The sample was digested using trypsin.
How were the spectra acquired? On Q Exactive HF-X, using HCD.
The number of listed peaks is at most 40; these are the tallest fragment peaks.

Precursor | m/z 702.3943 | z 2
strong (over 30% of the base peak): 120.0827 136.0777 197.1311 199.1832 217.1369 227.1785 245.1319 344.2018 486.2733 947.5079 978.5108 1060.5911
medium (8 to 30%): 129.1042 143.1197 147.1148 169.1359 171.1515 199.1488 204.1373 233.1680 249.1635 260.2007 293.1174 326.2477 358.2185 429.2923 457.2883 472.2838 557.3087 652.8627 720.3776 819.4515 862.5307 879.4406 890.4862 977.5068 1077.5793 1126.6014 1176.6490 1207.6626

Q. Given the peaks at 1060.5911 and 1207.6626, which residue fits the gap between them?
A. The step is 147.0715; phenylalanine (F) has residue mass 147.0684 and matches it.

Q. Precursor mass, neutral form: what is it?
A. That works out to 1402.774 Da: (m/z − 1.00728) × 2.

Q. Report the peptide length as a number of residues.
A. It contains 14 residues.

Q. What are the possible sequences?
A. VPFIGGLYAPGQGK
Assignment confidence: 0.90
Alternative assignments: n/a

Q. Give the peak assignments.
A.
  120.08 immonium F
  129.10 y1-H2O
  136.08 immonium Y
  147.11 y1
  169.14 a2
  197.13 b2
  204.14 y2
  217.14 internal PF-CO
  245.13 internal PF
  344.20 b3
  358.22 internal PFI
  429.29 a4
  457.29 b4
  486.27 y5
  557.31 y6
  652.86 y13²⁺
  720.38 y7
  890.49 y9
  947.51 y10
  1060.59 y11
  1207.66 y12

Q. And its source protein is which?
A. Metallophosphoesterase (MX635_03770, A0AAW8R9E0, Carnobacterium divergens), residues 220 to 233; it is shared, with other genes numbering 1.